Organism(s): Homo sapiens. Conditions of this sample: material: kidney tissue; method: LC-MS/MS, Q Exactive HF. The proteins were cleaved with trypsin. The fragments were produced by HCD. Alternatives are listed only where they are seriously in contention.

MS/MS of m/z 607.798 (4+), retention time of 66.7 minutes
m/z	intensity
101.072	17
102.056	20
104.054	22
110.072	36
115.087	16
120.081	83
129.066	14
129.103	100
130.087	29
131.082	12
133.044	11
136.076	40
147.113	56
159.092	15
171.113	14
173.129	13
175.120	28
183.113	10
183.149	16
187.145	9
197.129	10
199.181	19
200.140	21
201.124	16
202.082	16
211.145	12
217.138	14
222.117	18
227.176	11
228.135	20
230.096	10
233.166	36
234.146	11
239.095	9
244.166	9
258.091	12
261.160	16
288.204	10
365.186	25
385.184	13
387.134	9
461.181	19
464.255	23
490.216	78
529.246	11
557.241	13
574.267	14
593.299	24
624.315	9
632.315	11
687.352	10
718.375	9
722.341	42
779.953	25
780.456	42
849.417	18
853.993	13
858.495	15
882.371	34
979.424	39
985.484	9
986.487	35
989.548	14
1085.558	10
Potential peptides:
1. AGSNMLLIGVHGPTTPC(cam)EEVSMK [secure, 99%]
Modifications: carbamidomethylation on C17
Share of listed intensity explained: 46%
Protein match: Filamin-B (FLNB, O75369)
Protein positions: 2540-2562
Protein's organism: Homo sapiens
Measured neutral mass: 2427.163 Da
Stretches of unproven order: A1-G2, S3-M5, I8-T15, S21-M22
Fragment ions:
ion	m/z
y1-H2O	129.103
y8++	490.216
y1	147.113
y6	722.341
y8	979.424
imm H	110.072
y7	882.371
y1-NH3	130.087
y3	365.186
y5	593.299
y4	464.255
imm M	104.054
imm E	102.056
b5	461.181
a2	101.072
b2	129.066
b6	574.267
b6-NH3	557.241
imm C(cam)	133.044
b7	687.352
internal PC(cam)E	387.134